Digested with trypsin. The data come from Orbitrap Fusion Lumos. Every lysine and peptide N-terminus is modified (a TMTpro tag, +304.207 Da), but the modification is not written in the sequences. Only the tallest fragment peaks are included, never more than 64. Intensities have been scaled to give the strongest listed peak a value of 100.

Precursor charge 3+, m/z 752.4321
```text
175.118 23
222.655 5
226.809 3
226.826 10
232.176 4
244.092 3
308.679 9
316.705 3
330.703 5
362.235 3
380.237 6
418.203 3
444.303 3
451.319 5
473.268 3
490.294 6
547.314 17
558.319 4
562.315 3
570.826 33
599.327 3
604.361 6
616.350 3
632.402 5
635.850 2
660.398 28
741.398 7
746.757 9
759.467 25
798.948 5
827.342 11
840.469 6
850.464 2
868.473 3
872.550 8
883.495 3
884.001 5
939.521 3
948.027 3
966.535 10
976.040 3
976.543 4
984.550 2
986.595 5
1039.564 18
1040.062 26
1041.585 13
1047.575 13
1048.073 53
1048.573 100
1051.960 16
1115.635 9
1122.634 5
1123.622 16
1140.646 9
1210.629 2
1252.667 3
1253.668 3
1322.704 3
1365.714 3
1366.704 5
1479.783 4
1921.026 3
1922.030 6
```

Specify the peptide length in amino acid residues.
The peptide has 18 residues.

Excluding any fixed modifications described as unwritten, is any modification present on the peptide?
The answer is no.

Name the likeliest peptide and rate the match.
GQGIVLNEPSVVAIRQDR (0.99)

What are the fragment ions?
mz,ion
175.118,y1+
418.203,y3+
1140.646,y10+
570.826,y10++
883.495,y16++
362.235,b1+
490.294,b2+
547.314,b3+
660.398,b4+
759.467,b5+
872.550,b6+
986.595,b7+
1115.635,b8+
741.398,y6-NH3+
840.469,y7-NH3+
1122.634,y10-H2O+
1123.622,y10-NH3+
562.315,y10-NH3++
1252.667,y11-NH3+
1365.714,y12-H2O+
1366.704,y12-NH3+
1479.783,y13-NH3+
473.268,b2-NH3+
632.402,a4+
746.757,precursor-NH3+++
884.001,y16++ isotope
1253.668,y11-NH3+ isotope

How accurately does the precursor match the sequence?
Error in ppm: +1.2 (calculated m/z 752.4312).